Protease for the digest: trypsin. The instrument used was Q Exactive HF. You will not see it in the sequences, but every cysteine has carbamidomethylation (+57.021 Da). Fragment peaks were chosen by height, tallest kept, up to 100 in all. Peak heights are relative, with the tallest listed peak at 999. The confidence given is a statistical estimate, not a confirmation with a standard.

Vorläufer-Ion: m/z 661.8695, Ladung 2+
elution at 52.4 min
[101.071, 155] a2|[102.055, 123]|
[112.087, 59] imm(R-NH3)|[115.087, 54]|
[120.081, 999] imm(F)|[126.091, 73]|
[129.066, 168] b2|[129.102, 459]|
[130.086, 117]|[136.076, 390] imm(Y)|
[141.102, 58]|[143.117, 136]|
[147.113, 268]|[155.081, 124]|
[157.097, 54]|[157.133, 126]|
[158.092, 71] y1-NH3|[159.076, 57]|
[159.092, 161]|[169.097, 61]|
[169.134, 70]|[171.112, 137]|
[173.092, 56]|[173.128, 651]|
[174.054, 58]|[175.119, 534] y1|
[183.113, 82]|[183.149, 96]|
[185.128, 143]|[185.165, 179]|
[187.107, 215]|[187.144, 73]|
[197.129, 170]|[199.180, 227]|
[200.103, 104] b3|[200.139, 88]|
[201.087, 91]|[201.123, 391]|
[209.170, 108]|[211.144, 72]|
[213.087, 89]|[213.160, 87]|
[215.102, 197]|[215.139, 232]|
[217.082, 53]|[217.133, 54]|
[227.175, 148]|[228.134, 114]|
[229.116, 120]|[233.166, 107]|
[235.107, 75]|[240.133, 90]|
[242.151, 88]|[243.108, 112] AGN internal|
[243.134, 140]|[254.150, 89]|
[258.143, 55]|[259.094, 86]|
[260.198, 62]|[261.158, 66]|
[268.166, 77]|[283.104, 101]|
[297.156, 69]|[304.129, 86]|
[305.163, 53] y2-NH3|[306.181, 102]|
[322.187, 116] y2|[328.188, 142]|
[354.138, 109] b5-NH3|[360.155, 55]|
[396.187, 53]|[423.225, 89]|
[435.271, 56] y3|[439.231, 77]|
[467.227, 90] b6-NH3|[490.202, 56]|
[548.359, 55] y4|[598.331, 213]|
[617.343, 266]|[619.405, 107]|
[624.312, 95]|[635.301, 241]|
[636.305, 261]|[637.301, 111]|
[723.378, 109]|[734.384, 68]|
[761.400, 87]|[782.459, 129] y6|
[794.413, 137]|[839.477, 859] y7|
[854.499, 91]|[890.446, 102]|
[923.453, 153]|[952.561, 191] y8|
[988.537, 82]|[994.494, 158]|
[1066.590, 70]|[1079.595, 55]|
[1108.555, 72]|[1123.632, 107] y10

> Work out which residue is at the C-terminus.
The residue is arginine (R).

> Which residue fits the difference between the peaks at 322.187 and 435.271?
Taking the difference yields 113.084, in agreement with leucine or isoleucine (L/I), residue mass 113.084.

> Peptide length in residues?
Number of residues: 13.

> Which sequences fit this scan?
1) GAAGNIGYALLFR, 0.99

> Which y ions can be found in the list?
y1, y2, y3, y4, y6, y7, y8 and y10.

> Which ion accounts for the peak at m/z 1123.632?
The peak at m/z 1123.632 is assigned to y10, which represents the last 10 residues (GNIGYALLFR), charge 1+.